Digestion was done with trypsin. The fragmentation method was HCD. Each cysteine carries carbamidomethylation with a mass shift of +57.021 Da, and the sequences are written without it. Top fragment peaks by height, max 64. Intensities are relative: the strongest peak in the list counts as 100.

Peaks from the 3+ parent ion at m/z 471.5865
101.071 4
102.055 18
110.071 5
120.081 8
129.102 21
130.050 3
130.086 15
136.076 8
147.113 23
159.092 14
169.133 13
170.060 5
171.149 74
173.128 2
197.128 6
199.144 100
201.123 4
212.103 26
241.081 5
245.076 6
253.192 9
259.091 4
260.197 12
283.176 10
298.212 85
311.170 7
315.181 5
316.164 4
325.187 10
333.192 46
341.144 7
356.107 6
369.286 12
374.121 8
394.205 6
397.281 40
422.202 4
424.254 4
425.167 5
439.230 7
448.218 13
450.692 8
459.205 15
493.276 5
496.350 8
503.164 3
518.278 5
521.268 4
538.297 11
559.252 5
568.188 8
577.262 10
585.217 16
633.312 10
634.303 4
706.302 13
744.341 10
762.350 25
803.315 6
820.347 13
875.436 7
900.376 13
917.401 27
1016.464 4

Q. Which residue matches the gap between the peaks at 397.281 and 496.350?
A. For a gap of 99.069, the match is valine (V), with residue mass 99.068.

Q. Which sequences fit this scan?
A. {"VVVVVPNEEDWK": 0.99}

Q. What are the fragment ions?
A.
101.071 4 ?
102.055 18 imm E
110.071 5 ?
120.081 8 ?
129.102 21 y1-H2O
130.050 3 ?
130.086 15 y1-NH3
136.076 8 ?
147.113 23 y1
159.092 14 imm W
169.133 13 internal-VP-CO
170.060 5 ?
171.149 74 a2
173.128 2 ?
197.128 6 internal-VP
199.144 100 b2
201.123 4 ?
212.103 26 internal-PN
241.081 5 internal-EE-H2O
245.076 6 internal-ED
253.192 9 ?
259.091 4 internal-EE
260.197 12 ?
283.176 10 ?
298.212 85 b3
311.170 7 internal-VPN
315.181 5 y2-H2O
316.164 4 y2-NH3
325.187 10 ?
333.192 46 y2
341.144 7 internal-PNE
356.107 6 internal-EED-H2O
369.286 12 a4
374.121 8 internal-EED
394.205 6 ?
397.281 40 b4
422.202 4 ?
424.254 4 ?
425.167 5 ?
439.230 7 ?
448.218 13 y3
450.692 8 y7-NH3^2
459.205 15 y7^2
493.276 5 ?
496.350 8 b5
503.164 3 ?
518.278 5 ?
521.268 4 ?
538.297 11 ?
559.252 5 y4-H2O
568.188 8 ?
577.262 10 y4
585.217 16 internal-PNEED
633.312 10 ?
634.303 4 ?
706.302 13 y5
744.341 10 ?
762.350 25 ?
803.315 6 y6-NH3
820.347 13 y6
875.436 7 ?
900.376 13 y7-NH3
917.401 27 y7
1016.464 4 y8

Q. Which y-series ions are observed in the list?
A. y1, y2, y3, y4, y5, y6, y7 and y8.